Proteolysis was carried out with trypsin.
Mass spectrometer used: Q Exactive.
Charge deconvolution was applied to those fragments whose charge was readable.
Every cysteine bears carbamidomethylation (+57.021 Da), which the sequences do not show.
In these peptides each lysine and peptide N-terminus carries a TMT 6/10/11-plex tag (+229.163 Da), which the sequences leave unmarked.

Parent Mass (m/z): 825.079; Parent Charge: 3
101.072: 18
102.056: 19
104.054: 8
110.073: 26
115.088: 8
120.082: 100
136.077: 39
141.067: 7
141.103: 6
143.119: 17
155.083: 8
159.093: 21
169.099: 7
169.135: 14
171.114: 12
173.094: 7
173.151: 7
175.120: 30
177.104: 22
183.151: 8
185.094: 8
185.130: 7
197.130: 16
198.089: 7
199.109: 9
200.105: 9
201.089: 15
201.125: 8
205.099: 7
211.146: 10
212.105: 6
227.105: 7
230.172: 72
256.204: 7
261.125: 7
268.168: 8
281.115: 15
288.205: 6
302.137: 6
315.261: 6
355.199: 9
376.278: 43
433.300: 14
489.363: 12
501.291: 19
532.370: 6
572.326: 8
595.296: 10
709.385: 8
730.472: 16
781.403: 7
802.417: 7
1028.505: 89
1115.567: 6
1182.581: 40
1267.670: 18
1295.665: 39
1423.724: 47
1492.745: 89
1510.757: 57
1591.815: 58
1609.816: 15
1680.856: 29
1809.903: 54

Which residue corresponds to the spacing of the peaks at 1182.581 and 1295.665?
With a residue mass of 113.084, leucine or isoleucine (L/I) matches the gap of 113.084.

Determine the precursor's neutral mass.
The m/z less the proton mass (1.00728), all multiplied by 3, is 2472.215 Da.

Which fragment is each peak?
281.12 -> y2, 501.29 -> b3, 572.33 -> b4, 709.39 -> b5, 355.20 -> b5^2, 1028.51 -> b8, 1182.58 -> b10, 1295.67 -> b11, 1423.72 -> b12, 1510.76 -> b13, 1609.82 -> b14, 1680.86 -> b15, 1809.90 -> b16, 1492.75 -> b13-18, 1591.82 -> b14-18, 1267.67 -> a11, 143.12 -> int. GL-28, 155.08 -> int. PG, 171.11 -> int. GL, 173.09 -> int. AE-28, 177.10 -> int. GF-28, 185.13 -> int. LA, 200.11 -> int. AAG, 201.09 -> int. AE, 205.10 -> int. GF, 268.17 -> int. PGL, 101.07 -> Imm-Q, 102.06 -> Imm-E, 110.07 -> Imm-H, 120.08 -> Imm-F, 230.17 -> tag ion

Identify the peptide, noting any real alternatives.
GVDAHGFDPGLQSVAELAAAGFD (0.99)

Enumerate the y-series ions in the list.
y2.

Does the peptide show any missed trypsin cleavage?
None were missed.

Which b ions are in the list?
b3, b4, b5, b8, b10, b11, b12, b13, b14, b15 and b16.

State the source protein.
D-alanine--D-alanine ligase (ddl, Q0K6M6), residues 46 to 68.